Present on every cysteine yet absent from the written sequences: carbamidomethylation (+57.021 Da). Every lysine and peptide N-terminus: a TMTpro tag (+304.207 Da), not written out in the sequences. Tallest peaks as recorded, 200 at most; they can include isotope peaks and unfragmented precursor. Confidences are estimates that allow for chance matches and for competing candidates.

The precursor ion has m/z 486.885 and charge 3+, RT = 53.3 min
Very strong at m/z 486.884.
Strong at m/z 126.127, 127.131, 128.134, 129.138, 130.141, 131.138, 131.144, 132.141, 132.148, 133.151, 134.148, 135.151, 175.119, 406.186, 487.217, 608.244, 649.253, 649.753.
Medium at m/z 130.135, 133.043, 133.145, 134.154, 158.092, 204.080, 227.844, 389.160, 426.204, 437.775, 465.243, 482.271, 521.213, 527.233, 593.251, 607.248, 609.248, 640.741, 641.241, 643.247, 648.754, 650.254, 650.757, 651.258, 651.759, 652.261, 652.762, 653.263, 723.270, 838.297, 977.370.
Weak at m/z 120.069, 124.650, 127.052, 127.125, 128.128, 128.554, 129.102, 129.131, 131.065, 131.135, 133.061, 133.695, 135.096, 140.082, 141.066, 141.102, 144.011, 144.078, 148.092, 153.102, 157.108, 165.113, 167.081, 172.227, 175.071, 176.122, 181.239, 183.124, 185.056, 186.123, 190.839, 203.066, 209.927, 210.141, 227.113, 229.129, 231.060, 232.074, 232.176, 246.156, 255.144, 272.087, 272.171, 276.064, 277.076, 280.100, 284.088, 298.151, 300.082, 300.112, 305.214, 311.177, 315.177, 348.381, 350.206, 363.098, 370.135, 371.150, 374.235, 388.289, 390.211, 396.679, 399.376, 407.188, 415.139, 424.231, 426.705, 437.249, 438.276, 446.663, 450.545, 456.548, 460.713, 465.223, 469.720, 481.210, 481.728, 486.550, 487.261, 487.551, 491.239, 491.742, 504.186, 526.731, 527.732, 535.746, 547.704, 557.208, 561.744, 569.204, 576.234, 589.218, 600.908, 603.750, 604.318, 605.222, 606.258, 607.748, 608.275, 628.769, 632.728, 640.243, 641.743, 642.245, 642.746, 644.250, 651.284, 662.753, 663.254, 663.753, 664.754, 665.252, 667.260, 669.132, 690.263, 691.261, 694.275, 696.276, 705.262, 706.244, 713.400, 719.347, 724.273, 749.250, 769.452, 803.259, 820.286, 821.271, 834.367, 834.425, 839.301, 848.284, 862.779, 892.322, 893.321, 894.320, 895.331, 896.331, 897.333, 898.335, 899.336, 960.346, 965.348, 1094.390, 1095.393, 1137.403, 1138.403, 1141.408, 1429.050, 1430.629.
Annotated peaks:
  126.127 tag reporter
  127.125 tag reporter
  127.131 tag reporter
  128.128 tag reporter
  128.134 tag reporter
  129.131 tag reporter
  129.138 tag reporter
  130.135 tag reporter
  130.141 tag reporter
  131.135 tag reporter
  131.138 tag reporter
  131.144 tag reporter
  132.141 tag reporter
  132.148 tag reporter
  133.043 imm C(cam)
  133.145 tag reporter
  133.151 tag reporter
  134.148 tag reporter
  134.154 tag reporter
  135.151 tag reporter
  157.108 y1-H2O
  158.092 y1-NH3
  175.071 internal DS-CO
  175.119 y1
  176.122 y1 isotope
  185.056 internal DS-H2O
  203.066 internal DS
  204.080 internal CA-CO
  229.129 y2-NH3
  231.060 internal DD
  232.074 internal CA
  246.156 y2
  276.064 internal DC
  305.214 cleaved tag
  311.177 b2²⁺
  363.098 internal SDC
  389.160 y3-NH3
  406.186 y3
  407.188 y3 isotope
  426.204 b4²⁺
  426.705 b4²⁺ isotope
  437.249 a1
  460.713 b5-H2O²⁺
  465.243 b1
  469.720 b5²⁺
  481.210 prec-NH3³⁺
  486.884 prec³⁺
  487.217 prec³⁺ isotope
  487.551 prec³⁺ 2nd isotope
  504.186 y4-NH3
  521.213 y4
  527.233 b6²⁺
  527.732 b6²⁺ isotope
  604.318 b2-NH3
  607.248 b7²⁺
  607.748 b7²⁺ isotope
  608.244 y5
  609.248 y5 isotope
  705.262 y6-H2O
  706.244 y6-NH3
  719.347 b3-NH3
  723.270 y6
  724.273 y6 isotope
  820.286 y7-H2O
  821.271 y7-NH3
  834.367 b4-NH3
  838.297 y7
  839.301 y7 isotope
  977.370 y8-NH3
Top candidate: CRDDSDCAR
Confidence: almost certain, 99%
Other candidates: n/a
Elemental formula: C48[13C]7H92N18[15N]2O22S2; Explained intensity: 67%; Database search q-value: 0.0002; Source protein: Disintegrin and metalloproteinase domain-containing protein 10 (ADAM10, O14672); Residues: 524-532; Protein's organism: Homo sapiens; Neutral mass: 1457.633 Da

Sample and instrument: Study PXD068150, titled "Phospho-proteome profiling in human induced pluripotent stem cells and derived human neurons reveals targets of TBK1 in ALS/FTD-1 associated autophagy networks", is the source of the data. Organism(s): Homo sapiens. Sample details: method: TMTpro 18-plex, Orbitrap HCD MS2. Peptides were produced with trypsin as the protease. MS2 fragmentation method: HCD.